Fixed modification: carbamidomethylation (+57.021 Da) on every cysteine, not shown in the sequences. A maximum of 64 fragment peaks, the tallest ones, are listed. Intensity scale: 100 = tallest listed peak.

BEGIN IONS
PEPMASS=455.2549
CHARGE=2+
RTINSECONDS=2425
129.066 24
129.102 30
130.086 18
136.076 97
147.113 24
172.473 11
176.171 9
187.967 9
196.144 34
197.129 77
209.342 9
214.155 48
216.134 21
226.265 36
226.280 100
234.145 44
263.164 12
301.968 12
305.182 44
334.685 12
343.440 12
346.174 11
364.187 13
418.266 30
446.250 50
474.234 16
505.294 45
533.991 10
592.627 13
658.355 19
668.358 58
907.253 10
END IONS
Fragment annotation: 147.113: y_1 +K | 234.145: y_2 +S | 305.182: y_3 +A | 418.266: y_4 +I | 505.294: y_5 +S | 668.358: y_6 +Y | 334.685: y_6^2 | 129.102: y_1-H2O | 130.086: y_1-NH3 | 216.134: y_2-H2O | 474.234: b_4-H2O | 658.355: b_6-H2O | 214.155: a_2 | 446.250: precursor-H2O^2 | 346.174: int IYS-H2O | 364.187: int IYS | 136.076: imm Y
Shortlist: {"QIYSIASK": "high"}
Modified residues: none
Formula: C41H68N10O13
Calculated mass: 908.4967 Da
Intensity explained: 61%
Protein's organism: Chlamydomonas reinhardtii
Order taken from the database: Q1-I2

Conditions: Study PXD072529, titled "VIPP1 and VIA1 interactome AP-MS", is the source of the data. Species listed for the study: Synechocystis sp. PCC 6803 and Chlamydomonas reinhardtii. The study identifies interaction partners of the chloroplast protein VIA1 and the thylakoid remodelling factor VIPP1, using FLAG and anti-VIPP1 co-immunoprecipitation with mass spectrometry in Chlamydomonas reinhardtii under standard and high light, in wild type and via1 backgrounds, with bead-only or untagged controls. A FLAG IP of a tagged VIA1 ortholog in Synechocystis sp. PCC 6803 tests conservation. Experimental condition: extract: co-immunoprecipitation eluate, in-gel trypsin digest. Proteins were proteolysed with trypsin. For these spectra the fragmentation method was HCD.